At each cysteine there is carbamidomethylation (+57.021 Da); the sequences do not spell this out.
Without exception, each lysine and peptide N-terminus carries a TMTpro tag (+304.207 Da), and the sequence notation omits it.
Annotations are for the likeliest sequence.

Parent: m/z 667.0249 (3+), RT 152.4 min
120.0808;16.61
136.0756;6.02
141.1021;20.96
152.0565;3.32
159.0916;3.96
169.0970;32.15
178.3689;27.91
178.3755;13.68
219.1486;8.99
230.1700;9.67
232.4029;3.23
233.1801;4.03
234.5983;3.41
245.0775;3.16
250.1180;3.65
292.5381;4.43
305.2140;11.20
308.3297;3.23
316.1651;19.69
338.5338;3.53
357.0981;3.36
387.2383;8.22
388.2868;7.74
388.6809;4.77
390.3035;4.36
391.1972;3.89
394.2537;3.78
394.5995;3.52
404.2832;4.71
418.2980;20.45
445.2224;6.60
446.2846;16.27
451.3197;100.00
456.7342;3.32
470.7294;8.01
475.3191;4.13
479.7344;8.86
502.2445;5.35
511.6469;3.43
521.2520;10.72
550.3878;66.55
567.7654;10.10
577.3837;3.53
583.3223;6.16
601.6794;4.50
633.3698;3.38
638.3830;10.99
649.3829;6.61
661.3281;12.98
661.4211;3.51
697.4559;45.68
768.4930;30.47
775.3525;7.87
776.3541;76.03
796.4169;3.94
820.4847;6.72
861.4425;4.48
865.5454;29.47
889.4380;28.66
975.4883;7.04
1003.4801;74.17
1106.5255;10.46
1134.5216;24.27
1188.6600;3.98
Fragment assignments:
mz,ion
451.3197,y1 +K
550.3878,y2 +V
697.4559,y3 +F
768.4930,y4 +A
865.5454,y5 +P
418.2980,b1 +L
661.3281,b2 +Y[Phospho]
776.3541,b3 +D
889.4380,b4 +L
1003.4801,b5 +N
1134.5216,b6 +M
390.3035,a1
861.4425,a4
975.4883,a5
1106.5255,a6
141.1021,internal-PA-CO
169.0970,internal-PA
316.1651,internal-PAF
120.0808,imm F
136.0756,imm Y
305.2140,whole tag
Proposed peptide: LY[Phospho]DLNMPAFVK
Est. probability: 99%
Elemental formula: C78[13C]14H146N15[15N]4O25PS
Monoisotopic mass: 1998.0547 Da
Intensity explained: 70%
Bond coverage: 10 of 10
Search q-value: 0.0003
Protein match: SH2/SH3 adapter protein Nck1 (Nck1, Q99M51)
Protein positions: 104-114
Order not shown by the fragments: none

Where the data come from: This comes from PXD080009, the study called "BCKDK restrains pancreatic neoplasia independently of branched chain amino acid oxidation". The sample was obtained from Mus musculus. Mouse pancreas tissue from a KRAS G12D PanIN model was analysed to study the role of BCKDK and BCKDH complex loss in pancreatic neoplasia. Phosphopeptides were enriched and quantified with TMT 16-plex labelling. Pancreas ground under liquid nitrogen, lysed with SDC, S-trap tryptic digestion, TMTpro 16-plex labelling, Fe-NTA phosphopeptide enrichment, nanoLC Orbitrap Fusion Lumos with FAIMS, DDA hrMS2. Conditions of this sample: material: pancreas tissue; extract: phosphopeptide enrichment (Fe-NTA). The digesting enzyme was trypsin. Spectra were acquired by HCD fragmentation; the instrument was Orbitrap Fusion Lumos.